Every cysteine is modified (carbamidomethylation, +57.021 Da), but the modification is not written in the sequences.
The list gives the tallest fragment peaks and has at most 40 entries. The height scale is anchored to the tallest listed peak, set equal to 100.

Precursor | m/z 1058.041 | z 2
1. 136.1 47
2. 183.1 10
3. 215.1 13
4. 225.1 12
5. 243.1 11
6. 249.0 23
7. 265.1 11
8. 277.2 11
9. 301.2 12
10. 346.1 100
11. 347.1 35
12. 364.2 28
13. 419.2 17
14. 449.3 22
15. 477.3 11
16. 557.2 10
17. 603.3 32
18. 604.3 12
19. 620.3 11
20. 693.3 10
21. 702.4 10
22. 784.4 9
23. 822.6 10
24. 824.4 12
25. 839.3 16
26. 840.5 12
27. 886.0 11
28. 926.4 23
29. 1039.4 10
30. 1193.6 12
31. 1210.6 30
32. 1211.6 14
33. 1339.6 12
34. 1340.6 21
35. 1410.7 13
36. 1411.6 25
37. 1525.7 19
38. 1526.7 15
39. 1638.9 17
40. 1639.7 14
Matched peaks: imm Y 136.1 | b2-H2O 183.1 | b3-H2O 346.1 | b3 364.2 | a4 449.3 | b4 477.3 | y5 603.3 | y5 isotope 604.3 | y6 702.4 | y7 839.3 | y8 926.4 | y9 1039.4 | y11-NH3 1193.6 | y11 1210.6 | y11 isotope 1211.6 | y12 1339.6 | y13 1410.7 | y14 1525.7 | y14 isotope 1526.7 | y15 1638.9 | y15 isotope 1639.7
Peptide: VTYIIDAEGNISHVDQNVK
Probability: 0.99
Alternatives: -
Mods: none | Molecular formula: C92H147N25O32 | Bonds covered: 11 of 18 | Protein match: thioredoxin-dependent peroxiredoxin (Tery_3959, Q10XN9) | Protein's organism: Trichodesmium erythraeum | Measured neutral mass: 2114.067 Da

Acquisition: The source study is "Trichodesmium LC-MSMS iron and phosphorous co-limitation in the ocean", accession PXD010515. The sample was sourced from Trichodesmium erythraeum IMS101. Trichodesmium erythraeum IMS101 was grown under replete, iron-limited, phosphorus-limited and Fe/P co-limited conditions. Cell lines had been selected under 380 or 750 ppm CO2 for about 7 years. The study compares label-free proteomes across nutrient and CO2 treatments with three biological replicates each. Sample conditions: strain: IMS101. The proteins were cleaved with trypsin. MS instrument: Orbitrap Fusion. Expect fragment mass errors of up to 0.5 m/z.